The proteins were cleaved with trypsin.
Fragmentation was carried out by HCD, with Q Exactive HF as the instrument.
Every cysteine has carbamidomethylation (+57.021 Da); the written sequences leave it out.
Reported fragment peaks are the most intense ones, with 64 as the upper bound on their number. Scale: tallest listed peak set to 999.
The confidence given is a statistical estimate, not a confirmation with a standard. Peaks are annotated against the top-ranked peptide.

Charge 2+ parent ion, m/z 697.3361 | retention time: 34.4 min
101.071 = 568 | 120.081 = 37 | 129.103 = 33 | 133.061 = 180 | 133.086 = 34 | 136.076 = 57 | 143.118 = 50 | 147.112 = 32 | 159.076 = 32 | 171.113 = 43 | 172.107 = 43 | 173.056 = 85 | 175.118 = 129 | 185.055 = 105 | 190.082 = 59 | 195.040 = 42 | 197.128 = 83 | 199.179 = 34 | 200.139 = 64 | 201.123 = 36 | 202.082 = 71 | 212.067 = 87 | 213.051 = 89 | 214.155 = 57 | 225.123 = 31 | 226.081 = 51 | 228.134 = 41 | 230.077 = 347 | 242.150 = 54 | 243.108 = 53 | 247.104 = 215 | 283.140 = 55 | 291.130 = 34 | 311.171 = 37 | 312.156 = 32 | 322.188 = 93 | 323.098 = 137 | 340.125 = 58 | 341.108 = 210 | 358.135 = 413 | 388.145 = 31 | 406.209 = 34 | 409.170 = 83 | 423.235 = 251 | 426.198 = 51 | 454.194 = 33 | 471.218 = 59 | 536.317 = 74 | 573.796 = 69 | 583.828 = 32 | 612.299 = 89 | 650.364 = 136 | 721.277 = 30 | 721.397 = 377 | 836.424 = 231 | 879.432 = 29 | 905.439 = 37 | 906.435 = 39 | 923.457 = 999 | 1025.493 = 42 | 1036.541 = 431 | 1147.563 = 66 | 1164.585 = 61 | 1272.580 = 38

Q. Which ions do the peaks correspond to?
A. 101.071 immonium Q, 120.081 immonium F, 175.118 y1, 200.139 internal-NI-CO, 201.123 internal-LS, 202.082 a2, 212.067 b2-H2O, 213.051 b2-NH3, 214.155 internal-QL-CO, 228.134 internal-NI, 230.077 b2, 242.150 internal-QL, 243.108 internal-NQ, 322.188 y2, 340.125 b3-H2O, 341.108 b3-NH3, 358.135 b3, 388.145 internal-SDAN, 406.209 y3-NH3, 423.235 y3, 454.194 b4-NH3, 471.218 b4, 536.317 y4, 573.796 y10-H2O 2+, 650.364 y5, 721.397 y6, 836.424 y7, 905.439 y8-H2O, 906.435 y8-NH3, 923.457 y8, 1036.541 y9, 1147.563 y10-NH3

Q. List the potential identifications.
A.
- DNQLSDANITFR (0.99)